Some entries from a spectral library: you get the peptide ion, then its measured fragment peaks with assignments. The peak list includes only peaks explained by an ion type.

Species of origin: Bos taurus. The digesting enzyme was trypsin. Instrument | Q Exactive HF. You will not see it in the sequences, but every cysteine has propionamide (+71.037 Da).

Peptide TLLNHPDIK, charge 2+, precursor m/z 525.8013
74.061; 0.15 "a1"
86.097; 0.61 "immonium L/I"
110.071; 0.09 "immonium H"
129.103; 0.28 "y1-H2O"
130.086; 0.10 "y1-NH3"
147.113; 0.15 "y1"
187.144; 1.00 "a2"
215.139; 0.39 "b2"
260.196; 0.55 "y2"
472.280; 0.18 "y4"
561.314; 0.11 "b5-H2O"
836.457; 0.22 "y7"
Posterior probability: 0.98

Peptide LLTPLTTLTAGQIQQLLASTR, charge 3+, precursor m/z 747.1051
173.092; 0.10 "internal TA"
175.118; 0.44 "y1"
183.149; 0.17 "internal PL-CO"
186.087; 0.17 "internal GQ"
187.144; 0.10 "internal LT-CO"
197.128; 0.17 "internal LT-H2O"
199.181; 0.55 "a2"
211.144; 0.11 "internal PL"
215.138; 0.15 "internal LT"
227.175; 0.59 "b2"
242.149; 0.25 "internal QI"
257.123; 0.21 "internal QQ"
276.166; 0.17 "y2"
294.179; 0.11 "internal LTP-H2O"
310.209; 0.10 "b3-H2O"
312.190; 0.15 "internal LTP"
328.222; 0.27 "b3"
358.171; 0.10 "internal TAGQ"
363.199; 0.55 "y3"
370.207; 0.13 "internal QIQ"
434.236; 0.80 "y4"
449.757; 0.14 "y8-H2O++"
547.319; 0.91 "y5"
621.393; 0.10 "b6-H2O"
627.368; 0.10 "internal PLTTLT"
660.405; 0.67 "y6"
771.440; 0.11 "y7-NH3"
788.461; 0.79 "y7"
899.488; 0.24 "y8-NH3"
916.524; 1.00 "y8"
1029.607; 0.40 "y9"
1210.710; 0.15 "b12"
1285.722; 0.12 "y12"
Posterior probability: 0.99

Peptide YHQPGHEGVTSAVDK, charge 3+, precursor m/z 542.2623
129.102; 0.46 "y1-H2O"
130.087; 0.24 "y1-NH3"
136.075; 0.40 "immonium Y"
147.112; 0.35 "y1"
226.119; 0.24 "internal QP"
258.144; 0.46 "internal GVT"
262.140; 0.37 "y2"
266.126; 0.29 "internal HQ"
273.133; 0.24 "a2"
301.128; 1.00 "b2"
360.665; 0.26 "b6++"
429.186; 0.38 "b3"
487.906; 0.32 "y14+++"
598.798; 0.55 "y12++"
653.821; 0.32 "y13-H2O++"
654.314; 0.47 "y13-NH3++"
719.392; 0.23 "y7"
776.419; 0.27 "y8"
905.458; 0.40 "y9"
Posterior probability: 0.99